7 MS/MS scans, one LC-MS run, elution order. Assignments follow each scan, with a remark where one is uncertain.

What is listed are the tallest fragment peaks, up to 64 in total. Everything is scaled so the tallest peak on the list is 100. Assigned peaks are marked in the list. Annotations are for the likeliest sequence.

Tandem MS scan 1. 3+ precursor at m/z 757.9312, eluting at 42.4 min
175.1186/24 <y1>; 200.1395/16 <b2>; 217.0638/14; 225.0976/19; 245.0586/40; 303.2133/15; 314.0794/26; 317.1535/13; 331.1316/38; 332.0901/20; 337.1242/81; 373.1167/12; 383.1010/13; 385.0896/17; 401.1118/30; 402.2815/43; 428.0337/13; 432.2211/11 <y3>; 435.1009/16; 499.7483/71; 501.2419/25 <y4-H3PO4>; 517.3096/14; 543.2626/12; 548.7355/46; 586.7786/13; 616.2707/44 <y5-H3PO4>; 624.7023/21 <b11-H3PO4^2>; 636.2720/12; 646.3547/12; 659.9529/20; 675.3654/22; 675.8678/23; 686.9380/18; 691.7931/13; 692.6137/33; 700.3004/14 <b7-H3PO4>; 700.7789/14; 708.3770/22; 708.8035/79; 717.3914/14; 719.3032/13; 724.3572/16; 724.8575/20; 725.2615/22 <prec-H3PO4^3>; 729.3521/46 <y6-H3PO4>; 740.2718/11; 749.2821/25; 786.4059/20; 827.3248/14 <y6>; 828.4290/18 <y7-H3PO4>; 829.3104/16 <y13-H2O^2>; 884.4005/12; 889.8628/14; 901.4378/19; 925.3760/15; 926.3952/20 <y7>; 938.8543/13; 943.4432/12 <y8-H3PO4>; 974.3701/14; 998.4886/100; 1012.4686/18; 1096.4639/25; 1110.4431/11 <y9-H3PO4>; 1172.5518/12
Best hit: KAS[+79.9663]DDSNEHS[+79.9663]DVIDS[+79.9663]QER
ID confidence: 35%
Close rivals: KASDDS[+79.9663]NEHS[+79.9663]DVIDS[+79.9663]QER 35%

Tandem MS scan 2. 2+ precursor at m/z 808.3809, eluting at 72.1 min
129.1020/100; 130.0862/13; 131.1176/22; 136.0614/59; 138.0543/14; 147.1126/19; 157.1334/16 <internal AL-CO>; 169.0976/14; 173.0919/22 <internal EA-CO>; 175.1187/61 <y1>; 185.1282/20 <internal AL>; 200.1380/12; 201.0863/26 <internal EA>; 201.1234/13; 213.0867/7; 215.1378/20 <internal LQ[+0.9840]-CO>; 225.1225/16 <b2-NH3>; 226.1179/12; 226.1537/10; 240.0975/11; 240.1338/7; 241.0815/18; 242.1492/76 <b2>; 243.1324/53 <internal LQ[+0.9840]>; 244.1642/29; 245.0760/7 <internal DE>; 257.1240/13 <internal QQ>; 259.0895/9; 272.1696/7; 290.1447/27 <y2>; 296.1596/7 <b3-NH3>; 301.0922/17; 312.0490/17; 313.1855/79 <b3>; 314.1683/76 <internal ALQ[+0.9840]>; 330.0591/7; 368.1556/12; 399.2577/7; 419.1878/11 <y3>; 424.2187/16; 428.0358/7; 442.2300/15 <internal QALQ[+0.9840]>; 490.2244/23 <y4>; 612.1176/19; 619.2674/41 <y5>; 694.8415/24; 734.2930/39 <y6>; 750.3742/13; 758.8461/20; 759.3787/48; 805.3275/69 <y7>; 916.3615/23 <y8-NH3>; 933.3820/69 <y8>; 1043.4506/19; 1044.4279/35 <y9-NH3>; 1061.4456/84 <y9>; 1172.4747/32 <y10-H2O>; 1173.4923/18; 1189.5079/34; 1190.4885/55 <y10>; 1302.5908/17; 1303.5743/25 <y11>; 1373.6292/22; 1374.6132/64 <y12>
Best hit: IQALQ[+0.9840]QQADEAEDR
ID confidence: 85%
Close rivals: IQALQQQADEAEDR with an M+1 precursor 10%
Mods: deamidation on Q5

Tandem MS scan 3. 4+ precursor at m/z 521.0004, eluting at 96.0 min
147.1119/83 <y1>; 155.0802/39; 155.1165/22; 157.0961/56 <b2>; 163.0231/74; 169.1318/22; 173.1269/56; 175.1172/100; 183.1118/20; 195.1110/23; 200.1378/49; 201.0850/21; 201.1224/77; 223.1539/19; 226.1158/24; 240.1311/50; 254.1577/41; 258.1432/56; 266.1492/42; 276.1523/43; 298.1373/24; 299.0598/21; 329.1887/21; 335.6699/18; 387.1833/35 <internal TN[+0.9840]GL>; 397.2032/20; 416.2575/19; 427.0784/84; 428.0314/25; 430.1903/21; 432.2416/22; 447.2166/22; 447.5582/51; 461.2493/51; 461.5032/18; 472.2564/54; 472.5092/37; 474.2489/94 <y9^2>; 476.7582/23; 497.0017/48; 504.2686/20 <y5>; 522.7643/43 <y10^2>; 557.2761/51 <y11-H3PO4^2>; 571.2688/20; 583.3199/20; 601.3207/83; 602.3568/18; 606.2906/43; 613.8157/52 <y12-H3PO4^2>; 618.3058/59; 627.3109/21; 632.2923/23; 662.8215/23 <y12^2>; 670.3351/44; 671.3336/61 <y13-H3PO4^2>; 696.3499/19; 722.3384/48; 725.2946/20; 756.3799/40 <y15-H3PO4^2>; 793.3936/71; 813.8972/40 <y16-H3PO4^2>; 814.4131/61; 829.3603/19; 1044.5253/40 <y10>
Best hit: GVVTN[+0.9840]GLDLS[+79.9663]PADEKKGGDK
ID confidence: 85%
Mods: deamidation on N5 and phosphorylation on S10

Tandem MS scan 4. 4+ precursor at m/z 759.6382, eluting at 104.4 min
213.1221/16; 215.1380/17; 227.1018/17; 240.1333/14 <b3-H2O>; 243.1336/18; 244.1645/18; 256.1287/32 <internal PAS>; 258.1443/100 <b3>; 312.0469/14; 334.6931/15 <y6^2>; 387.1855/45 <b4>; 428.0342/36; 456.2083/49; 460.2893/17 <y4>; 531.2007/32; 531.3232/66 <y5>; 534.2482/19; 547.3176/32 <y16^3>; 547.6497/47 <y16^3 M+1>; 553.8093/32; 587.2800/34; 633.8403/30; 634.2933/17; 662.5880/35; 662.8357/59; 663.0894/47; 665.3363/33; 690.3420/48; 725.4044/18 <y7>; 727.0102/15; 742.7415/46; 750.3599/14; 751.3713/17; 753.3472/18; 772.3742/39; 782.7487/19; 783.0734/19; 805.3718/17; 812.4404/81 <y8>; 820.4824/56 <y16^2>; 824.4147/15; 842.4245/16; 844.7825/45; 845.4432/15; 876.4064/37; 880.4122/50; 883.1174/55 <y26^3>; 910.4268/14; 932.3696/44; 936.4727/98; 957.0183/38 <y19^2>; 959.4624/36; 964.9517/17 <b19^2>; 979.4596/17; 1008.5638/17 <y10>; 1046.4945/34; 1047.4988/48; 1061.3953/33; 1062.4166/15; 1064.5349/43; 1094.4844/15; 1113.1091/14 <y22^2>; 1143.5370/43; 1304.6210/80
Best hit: SGLEPASS[+79.9663]PSKGSEPRPLAPPVSGHATIAR with an M+2 precursor
ID confidence: 70%
Close rivals: SGLEPAS[+79.9663]SPSKGSEPRPLAPPVSGHATIAR with an M+2 precursor 15%

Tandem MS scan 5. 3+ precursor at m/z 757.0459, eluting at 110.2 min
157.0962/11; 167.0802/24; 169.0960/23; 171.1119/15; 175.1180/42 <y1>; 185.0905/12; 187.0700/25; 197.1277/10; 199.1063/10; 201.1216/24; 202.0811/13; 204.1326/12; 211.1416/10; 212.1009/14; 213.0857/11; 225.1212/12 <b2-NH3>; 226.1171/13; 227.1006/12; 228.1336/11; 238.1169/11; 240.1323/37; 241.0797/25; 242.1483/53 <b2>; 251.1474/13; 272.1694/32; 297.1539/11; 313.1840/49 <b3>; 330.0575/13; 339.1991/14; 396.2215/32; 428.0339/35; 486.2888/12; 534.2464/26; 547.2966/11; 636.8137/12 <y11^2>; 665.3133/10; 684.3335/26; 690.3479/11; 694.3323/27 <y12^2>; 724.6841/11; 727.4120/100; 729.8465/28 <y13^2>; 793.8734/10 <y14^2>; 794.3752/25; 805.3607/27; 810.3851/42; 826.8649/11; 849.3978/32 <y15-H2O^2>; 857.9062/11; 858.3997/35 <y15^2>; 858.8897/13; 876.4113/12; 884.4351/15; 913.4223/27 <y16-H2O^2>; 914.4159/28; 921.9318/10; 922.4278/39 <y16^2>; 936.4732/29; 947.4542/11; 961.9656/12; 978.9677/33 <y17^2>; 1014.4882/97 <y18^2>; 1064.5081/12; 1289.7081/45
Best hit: IQALQQ[+0.9840]QADEAEDRAQGLQR
ID confidence: 45%
Close rivals: IQALQQQ[+0.9840]ADEAEDRAQGLQR 25%; IQALQ[+0.9840]QQADEAEDRAQGLQR 15%

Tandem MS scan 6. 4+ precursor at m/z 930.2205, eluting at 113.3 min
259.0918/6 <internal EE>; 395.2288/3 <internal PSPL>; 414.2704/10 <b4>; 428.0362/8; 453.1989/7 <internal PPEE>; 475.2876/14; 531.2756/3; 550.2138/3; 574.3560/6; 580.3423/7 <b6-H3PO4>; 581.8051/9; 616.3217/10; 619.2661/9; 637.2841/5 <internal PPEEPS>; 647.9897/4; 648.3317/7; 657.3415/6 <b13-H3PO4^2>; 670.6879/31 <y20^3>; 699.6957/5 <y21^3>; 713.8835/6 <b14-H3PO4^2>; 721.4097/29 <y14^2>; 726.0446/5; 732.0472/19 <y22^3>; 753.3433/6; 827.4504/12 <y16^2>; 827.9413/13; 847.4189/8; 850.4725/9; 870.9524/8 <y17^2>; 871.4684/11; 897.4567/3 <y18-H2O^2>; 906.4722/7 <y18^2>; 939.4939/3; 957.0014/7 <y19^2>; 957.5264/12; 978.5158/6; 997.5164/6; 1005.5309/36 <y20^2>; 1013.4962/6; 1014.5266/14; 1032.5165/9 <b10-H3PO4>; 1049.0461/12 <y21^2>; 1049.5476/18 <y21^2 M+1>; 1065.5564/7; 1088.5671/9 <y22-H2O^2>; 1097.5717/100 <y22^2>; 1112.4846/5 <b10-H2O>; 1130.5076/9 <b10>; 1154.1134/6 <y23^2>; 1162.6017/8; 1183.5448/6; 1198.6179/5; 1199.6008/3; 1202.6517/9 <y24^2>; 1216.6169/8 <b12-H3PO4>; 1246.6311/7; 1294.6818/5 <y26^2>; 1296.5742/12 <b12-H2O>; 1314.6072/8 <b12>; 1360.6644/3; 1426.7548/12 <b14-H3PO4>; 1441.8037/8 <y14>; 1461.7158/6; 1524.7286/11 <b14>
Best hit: IAKTPS[+79.9663]PPEEPSPLPSPTASPN[+0.9840]HTLAPASPAPARPR
ID confidence: 90%
Mods: phosphorylation on S6 and deamidation on N22

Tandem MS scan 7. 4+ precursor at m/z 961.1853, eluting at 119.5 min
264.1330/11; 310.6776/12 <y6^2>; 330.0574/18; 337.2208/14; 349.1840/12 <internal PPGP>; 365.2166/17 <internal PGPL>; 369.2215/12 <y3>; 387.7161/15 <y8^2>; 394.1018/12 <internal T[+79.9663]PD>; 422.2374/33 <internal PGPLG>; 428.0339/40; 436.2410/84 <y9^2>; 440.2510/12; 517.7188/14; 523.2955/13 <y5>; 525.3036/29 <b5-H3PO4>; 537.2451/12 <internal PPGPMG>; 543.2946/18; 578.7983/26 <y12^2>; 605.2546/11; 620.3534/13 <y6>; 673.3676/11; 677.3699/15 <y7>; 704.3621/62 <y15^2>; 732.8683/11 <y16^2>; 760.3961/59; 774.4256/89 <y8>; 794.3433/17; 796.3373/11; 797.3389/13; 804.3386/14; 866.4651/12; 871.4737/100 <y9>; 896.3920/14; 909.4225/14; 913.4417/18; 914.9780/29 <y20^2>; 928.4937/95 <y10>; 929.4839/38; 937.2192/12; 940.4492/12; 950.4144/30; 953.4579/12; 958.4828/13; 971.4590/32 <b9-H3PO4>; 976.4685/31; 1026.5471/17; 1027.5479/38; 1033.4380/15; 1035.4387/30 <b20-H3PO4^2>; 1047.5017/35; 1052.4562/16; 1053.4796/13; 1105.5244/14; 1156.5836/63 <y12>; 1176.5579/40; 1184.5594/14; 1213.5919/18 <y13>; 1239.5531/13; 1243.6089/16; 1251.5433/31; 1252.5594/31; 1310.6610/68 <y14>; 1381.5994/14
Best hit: EKVVS[+79.9663]PPAT[+79.9663]PDNPADS[+79.9663]PAPGPLGPPGPMGPPGPPGPPR
ID confidence: 75%

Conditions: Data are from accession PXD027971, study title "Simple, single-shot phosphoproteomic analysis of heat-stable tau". Organisms in this study: Macaca mulatta and Rattus norvegicus. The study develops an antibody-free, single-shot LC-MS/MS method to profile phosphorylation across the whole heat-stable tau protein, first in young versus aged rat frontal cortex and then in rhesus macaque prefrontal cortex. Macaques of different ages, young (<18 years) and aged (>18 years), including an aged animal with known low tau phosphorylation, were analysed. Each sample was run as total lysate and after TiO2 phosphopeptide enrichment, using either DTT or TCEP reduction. Experimental condition: material: dorsolateral prefrontal cortex; time: 28.6 years of age; age group: aged; extract: heat-stable fraction, TiO2 phosphopeptide enrichment. Enzymatic digestion was performed using trypsin. Source instrument: Q Exactive.